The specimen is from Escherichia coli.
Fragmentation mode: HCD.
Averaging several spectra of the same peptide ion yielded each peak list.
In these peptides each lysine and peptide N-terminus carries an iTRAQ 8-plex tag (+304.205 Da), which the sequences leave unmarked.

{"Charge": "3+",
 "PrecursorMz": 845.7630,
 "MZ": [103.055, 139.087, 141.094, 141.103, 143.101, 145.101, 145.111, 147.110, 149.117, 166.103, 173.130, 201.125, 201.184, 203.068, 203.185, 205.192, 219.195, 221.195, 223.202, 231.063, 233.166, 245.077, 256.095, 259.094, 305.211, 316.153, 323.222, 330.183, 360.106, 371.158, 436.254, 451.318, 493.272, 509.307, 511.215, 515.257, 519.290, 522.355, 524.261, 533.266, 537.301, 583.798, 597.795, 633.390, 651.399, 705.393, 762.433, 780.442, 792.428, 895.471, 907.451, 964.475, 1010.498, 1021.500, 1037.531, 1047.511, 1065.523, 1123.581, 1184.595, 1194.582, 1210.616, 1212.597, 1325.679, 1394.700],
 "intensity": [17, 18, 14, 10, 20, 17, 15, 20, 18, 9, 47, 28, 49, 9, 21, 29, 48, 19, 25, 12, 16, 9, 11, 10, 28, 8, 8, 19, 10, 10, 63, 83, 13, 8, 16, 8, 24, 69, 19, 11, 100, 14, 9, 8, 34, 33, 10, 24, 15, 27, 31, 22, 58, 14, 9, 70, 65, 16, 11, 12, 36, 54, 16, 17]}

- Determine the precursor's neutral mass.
  In daltons, 2534.267, from (m/z − 1.00728) × 3.

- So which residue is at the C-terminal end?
  K = lysine.

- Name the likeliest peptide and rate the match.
  MTPASDGTFISIDDEEAK
Certainty: 99%

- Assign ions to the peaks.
  - 173.130: internal IS-CO
- 201.125: internal IS
- 203.068: internal SD
- 231.063: internal DD
- 245.077: internal DE
- 259.094: internal EE
- 305.211: intact tag
- 316.153: internal SID
- 360.106: internal DDE
- 371.158: internal PASD
- 436.254: b1
- 451.318: y1
- 509.307: a2
- 519.290: b2-H2O
- 522.355: y2
- 537.301: b2
- 633.390: y3-H2O
- 651.399: y3
- 705.393: b4
- 762.433: y4-H2O
- 780.442: y4
- 792.428: b5
- 895.471: y5
- 907.451: b6
- 964.475: b7
- 1010.498: y6
- 1037.531: a8
- 1047.511: b8-H2O
- 1065.523: b8
- 1123.581: y7
- 1184.595: a9
- 1194.582: b9-H2O
- 1210.616: y8
- 1212.597: b9
- 1325.679: b10
- 1394.700: b11-H2O